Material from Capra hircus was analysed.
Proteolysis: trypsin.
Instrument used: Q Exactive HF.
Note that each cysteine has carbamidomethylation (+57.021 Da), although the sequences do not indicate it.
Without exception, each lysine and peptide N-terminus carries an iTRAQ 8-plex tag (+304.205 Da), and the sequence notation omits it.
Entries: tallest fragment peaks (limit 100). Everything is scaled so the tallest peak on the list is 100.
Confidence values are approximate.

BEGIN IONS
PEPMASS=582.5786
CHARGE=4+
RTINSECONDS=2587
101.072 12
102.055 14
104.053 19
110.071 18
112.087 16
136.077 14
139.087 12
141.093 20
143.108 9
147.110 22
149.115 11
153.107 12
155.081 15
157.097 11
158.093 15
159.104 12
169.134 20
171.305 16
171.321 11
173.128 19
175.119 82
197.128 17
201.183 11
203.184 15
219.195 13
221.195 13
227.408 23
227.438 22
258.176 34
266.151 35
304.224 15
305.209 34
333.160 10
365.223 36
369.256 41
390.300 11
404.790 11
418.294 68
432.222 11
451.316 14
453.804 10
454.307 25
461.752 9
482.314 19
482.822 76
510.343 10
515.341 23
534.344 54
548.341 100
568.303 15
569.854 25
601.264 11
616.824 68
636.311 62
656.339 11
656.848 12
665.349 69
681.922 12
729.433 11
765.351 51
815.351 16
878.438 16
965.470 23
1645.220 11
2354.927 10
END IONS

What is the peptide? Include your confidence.
KVAGMAPVSLEGFQER
ID confidence: confident, 99%

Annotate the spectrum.
548.341 b5^2; 175.119 y1; 482.822 b4^2; 616.824 y11^2; 636.311 y5; 765.351 y6; 369.256 b1^2; 454.307 b3^2; 965.470 y8; 104.053 M immonium; 112.087 R-NH3 immonium; 878.438 y7; 158.093 y1-NH3; 102.055 E immonium; 681.922 b8^2; 101.072 Q immonium; 432.222 y3